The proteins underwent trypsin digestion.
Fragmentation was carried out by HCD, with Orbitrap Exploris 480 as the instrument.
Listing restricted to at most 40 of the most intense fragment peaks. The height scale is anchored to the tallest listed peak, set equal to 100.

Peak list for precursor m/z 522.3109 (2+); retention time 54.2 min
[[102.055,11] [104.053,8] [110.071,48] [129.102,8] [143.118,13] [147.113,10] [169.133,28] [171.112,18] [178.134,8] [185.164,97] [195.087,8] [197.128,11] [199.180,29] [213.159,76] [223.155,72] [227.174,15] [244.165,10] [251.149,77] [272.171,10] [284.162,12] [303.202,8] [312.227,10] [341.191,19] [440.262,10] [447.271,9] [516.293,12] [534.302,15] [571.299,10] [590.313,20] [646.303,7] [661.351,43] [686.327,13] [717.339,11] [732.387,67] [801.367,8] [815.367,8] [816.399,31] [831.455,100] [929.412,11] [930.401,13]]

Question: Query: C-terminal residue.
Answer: Lysine (K)

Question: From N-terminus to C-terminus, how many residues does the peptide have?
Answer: 11 amino acid residues.

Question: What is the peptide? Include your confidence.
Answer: LVVAAGTEGVK
Probability: 99%
Alternatives: n/a

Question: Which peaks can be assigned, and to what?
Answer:
imm(E) 102.055
y1-H2O 129.102
internal VA-CO 143.118
y1 147.113
internal VA 171.112
a2 185.164
b2 213.159
y3 303.202
b3 312.227
y6 590.313
y7 661.351
y8 732.387
y9 831.455
Likely interfering peptide: HIPVSVNEDMVGHK (3+, m/z 521.26): b2 251.149, y3 341.191, y4 440.262, b4 447.271, b5 534.302, y5 571.299, y6 686.327, y7 815.367, y8 929.412